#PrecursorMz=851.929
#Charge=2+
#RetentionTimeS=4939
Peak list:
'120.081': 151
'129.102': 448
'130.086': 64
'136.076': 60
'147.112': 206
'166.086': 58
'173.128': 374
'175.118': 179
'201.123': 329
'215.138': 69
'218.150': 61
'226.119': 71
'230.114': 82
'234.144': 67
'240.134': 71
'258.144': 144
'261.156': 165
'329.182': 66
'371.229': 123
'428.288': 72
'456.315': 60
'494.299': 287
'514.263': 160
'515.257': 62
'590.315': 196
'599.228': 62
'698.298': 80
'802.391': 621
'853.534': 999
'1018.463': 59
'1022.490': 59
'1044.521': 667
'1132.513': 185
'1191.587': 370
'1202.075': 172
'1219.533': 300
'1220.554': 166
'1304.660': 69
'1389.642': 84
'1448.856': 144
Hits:
* SLLGLSNSEPN(deam)GSVEAK, probability 98%
Modified residues: deamidation on N11; Intensity explained: 43%; Protein match: Striatin-3 (Strn3, Q9ERG2); Species: Mus musculus; Residues the ladder does not order: S1-L2, S8-E9, P10-N11, G12-E15
Identified fragments: 802.391: y8+, 129.102: y1-H2O+, 173.128: a2+, 201.123: b2+, 1219.533: y12+, 147.112: y1+, 590.315: y6+, 1132.513: y11+, 258.144: internal-GLS, 371.229: b4+, 1389.642: y14+, 240.134: internal-GLS-H2O, 329.182: y3-H2O+, 130.086: y1-NH3+, 218.150: y2+, 1018.463: y10+

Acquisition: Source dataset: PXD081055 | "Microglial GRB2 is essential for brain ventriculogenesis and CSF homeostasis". Sample species: Mus musculus. Experimental condition: material: whole brain; genotype: wild type (Grb2 fl/fl control). The proteins were cleaved with trypsin. Fragmentation was carried out by HCD, with Q Exactive Plus as the instrument.